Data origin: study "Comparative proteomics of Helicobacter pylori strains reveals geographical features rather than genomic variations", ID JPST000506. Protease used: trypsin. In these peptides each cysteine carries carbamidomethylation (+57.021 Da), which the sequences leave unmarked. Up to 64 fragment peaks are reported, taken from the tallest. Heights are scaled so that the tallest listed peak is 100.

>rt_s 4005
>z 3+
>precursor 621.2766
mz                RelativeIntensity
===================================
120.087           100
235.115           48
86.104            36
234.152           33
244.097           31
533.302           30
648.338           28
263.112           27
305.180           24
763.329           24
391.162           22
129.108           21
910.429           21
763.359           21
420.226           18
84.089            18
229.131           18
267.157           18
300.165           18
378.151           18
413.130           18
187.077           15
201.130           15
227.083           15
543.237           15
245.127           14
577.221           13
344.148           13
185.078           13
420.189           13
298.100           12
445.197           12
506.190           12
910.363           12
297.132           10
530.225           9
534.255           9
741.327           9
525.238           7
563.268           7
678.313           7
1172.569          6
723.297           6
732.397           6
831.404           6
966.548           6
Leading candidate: DFQDALDFFDDLDASK
Estimated confidence: almost certain
Modifications: none | Elemental formula: C83H116N18O31 | Theoretical neutral mass: 1860.8054 Da | Bonds covered: 12 of 15 | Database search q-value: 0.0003 | Measured neutral mass: 1860.808 Da | Order not fixed by the main ion series: D1-F2, D7-F8, S15-K16
Ion assignments:
mz,ion
235.115,a2
234.152,y2
533.302,y5
648.338,y6
263.112,b2
305.180,y3
391.162,b3
910.429,y8
763.359,y7
420.226,y4
267.157,y5++
300.165,int(DAL)
577.221,b5
344.148,int(DDL)
506.190,b4
1172.569,y10